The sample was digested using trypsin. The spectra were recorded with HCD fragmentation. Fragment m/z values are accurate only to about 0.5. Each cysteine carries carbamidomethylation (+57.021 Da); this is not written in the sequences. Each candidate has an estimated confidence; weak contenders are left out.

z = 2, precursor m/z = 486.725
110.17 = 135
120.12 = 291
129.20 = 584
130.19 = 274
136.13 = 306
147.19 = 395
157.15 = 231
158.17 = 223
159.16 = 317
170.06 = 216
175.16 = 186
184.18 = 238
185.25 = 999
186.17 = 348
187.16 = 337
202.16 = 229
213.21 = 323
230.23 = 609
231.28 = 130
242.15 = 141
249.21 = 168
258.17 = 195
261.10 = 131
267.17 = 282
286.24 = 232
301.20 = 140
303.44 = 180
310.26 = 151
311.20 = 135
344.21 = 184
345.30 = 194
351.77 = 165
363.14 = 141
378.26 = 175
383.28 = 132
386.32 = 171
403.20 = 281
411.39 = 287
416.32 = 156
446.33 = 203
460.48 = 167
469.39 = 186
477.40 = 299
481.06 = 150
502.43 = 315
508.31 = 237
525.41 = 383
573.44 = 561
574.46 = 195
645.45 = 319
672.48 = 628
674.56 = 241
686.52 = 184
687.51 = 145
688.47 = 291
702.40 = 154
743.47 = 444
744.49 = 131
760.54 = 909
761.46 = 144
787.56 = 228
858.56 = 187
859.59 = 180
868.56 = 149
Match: NDAFNTYK (confidence 99%)
Chemical formula: C43H61N11O15; Share of listed intensity explained: 30%; Backbone bonds with an ion: 7 of 7; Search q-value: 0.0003; From protein: Thioredoxin-like fold domain-containing protein (DR_0753, Q9RWB6); Taxon: Deinococcus radiodurans; Measured neutral mass: 971.435 Da
Peak identities:
m/z 147.19: y1
m/z 310.26: y2
m/z 411.39: y3
m/z 525.41: y4
m/z 672.48: y5
m/z 743.47: y6
m/z 858.56: y7
m/z 230.23: b2
m/z 301.20: b3
m/z 129.20: y1-H2O
m/z 213.21: b2-NH3
m/z 202.16: a2
m/z 120.12: immonium F
m/z 136.13: immonium Y
m/z 744.49: y6 isotope